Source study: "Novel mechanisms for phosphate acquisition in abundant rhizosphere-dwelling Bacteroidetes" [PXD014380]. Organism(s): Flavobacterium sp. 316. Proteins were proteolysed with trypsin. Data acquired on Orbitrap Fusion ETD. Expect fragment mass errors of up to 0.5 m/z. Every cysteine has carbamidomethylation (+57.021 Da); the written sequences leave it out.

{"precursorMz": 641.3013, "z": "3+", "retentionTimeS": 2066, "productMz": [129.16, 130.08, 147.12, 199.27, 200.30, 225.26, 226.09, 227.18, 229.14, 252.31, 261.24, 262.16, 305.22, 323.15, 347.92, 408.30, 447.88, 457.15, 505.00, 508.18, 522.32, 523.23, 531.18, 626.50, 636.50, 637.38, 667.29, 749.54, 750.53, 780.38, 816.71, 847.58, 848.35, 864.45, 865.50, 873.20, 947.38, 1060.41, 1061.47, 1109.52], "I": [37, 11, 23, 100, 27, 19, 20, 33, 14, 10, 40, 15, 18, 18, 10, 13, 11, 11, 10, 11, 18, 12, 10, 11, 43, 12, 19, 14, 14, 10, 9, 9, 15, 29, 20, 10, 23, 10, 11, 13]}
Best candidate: IIANHSGM[Oxidation]SMDINNFNK
Confidence in the match: 55%
Runners-up: IIANHSGMSM[Oxidation]DINNFNK 45%
These differ only in where the modification sits.
Ions assigned under the best match:
* 147.12 = y1
* 261.24 = y2
* 408.30 = y3
* 522.32 = y4
* 749.54 = y6
* 864.45 = y7
* 848.35 = y15^2
* 227.18 = b2
* 129.16 = y1-H2O
* 199.27 = a2
* 636.50 = y5 or b6
* 865.50 = y7 M+1